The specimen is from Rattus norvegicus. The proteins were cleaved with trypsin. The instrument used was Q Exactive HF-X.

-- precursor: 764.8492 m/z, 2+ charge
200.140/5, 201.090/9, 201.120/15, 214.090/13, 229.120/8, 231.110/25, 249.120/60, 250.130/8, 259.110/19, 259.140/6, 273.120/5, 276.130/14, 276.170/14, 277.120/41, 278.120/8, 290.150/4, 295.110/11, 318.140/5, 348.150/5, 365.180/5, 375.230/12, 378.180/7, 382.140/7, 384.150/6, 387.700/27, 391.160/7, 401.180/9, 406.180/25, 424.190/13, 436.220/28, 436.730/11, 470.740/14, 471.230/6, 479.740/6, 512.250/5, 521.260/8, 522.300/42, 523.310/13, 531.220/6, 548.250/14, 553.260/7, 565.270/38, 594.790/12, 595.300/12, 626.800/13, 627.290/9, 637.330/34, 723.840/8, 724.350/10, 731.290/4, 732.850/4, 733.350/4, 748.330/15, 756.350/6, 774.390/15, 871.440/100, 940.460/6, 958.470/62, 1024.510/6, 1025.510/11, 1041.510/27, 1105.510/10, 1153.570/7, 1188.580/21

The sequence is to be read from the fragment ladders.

Neutral precursor mass: 1527.684 Da, from m/z 764.8492 at charge 2+.

For the y series, read from the C-terminus and start from water plus a proton (19.018):
y2 276.170: +257.152 = a gap consistent with E + K, or R + T
y3 375.230: +99.060 = V
y4 522.300: +147.070 = F
y5 637.330: +115.030 = D
y6 774.390: +137.060 = H
y7 871.440: +97.050 = P
y8 958.470: +87.030 = S
y9 1105.510: +147.040 = M(+15.99)
Last y -> MH+ (whole peptide): 423.18 = a gap of unknown composition

The b ladder begins at 1.007 (a proton) and is read from the N-terminus:
b2 277.120: +276.113 = a gap consistent with E + F
b3 424.190: +147.070 = F

What the steps support is [gap 276.113]FM[Oxidation]SPHDFV[gap 257.152]; they leave the rest open.

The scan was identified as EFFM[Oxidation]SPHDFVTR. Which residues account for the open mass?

The gap of 276.113 is EF, calculated 276.111.
The gap of 257.152 is TR, calculated 257.149.
Whole peptide: calculated 1527.682 Da, measured 1527.684.

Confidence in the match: 99%
Ion assignments: 249.120 = a2; 259.110 = b2-H2O; 259.140 = y2-NH3; 276.170 = y2; 277.120 = b2; 295.110 = int. FM[Oxidation]; 375.230 = y3; 382.140 = int. FM[Oxidation]S; 387.700 = y6++; 406.180 = b3-H2O; 424.190 = b3; 436.220 = y7++; 470.740 = y8-H2O++; 471.230 = y8-NH3++; 479.740 = y8++; 521.260 = y9-CH4SO++; 522.300 = y4; 553.260 = y9++; 594.790 = y10-CH4SO++; 626.800 = y10++; 637.330 = y5; 732.850 = prec-CH4SO++; 733.350 = prec-CH4SO++ iso1; 774.390 = y6; 871.440 = y7; 940.460 = y8-H2O; 958.470 = y8; 1041.510 = y9-CH4SO; 1105.510 = y9; 1188.580 = y10-CH4SO